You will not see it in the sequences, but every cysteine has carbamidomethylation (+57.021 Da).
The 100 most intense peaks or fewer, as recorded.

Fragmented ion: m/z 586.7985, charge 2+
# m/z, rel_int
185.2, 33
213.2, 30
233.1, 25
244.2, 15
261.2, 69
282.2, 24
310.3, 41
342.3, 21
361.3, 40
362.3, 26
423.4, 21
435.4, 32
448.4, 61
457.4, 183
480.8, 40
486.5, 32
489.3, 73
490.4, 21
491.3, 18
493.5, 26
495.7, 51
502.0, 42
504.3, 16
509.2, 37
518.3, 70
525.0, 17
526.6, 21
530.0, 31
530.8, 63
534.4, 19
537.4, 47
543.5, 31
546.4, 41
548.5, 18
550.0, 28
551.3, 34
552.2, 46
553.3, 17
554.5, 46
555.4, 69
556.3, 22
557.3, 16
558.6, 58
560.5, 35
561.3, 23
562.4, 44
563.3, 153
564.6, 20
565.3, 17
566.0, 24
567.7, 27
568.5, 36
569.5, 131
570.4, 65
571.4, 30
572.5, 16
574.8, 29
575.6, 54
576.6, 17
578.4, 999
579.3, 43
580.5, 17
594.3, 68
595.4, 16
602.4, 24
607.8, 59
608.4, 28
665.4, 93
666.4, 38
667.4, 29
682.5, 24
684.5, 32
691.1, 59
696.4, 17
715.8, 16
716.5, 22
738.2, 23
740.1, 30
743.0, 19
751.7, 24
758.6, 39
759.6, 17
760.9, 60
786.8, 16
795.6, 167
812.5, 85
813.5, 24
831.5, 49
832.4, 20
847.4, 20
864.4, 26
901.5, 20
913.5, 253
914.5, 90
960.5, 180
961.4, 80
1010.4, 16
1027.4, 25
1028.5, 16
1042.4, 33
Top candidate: VIEDNIQADR
Chance of being right: 0.99
Formula: C48H81N15O19 | Calculated mass: 1171.5833 Da | Precursor error: -0.7 ppm | Share of listed intensity explained: 20% | Neutral mass: 1171.582 Da
Peak assignments:
  361.3 y3+
  489.3 y4+
  602.4 y5+
  716.5 y6+
  831.5 y7+
  960.5 y8+
  213.2 b2+
  342.3 b3+
  457.4 b4+
  684.5 b6+
  812.5 b7+
  795.6 b7-NH3+
  185.2 a2+
  490.4 y4+ isotope
  832.4 y7+ isotope
  961.4 y8+ isotope

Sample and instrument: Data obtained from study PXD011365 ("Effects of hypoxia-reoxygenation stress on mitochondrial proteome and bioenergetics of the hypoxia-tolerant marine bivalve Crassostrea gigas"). Organism: Magallana gigas. Sample details: material: gill mitochondria; extract: phosphoprotein-enriched mitochondrial proteins. enzyme=trypsin. The fragment scans are low resolution (about ±0.5 m/z).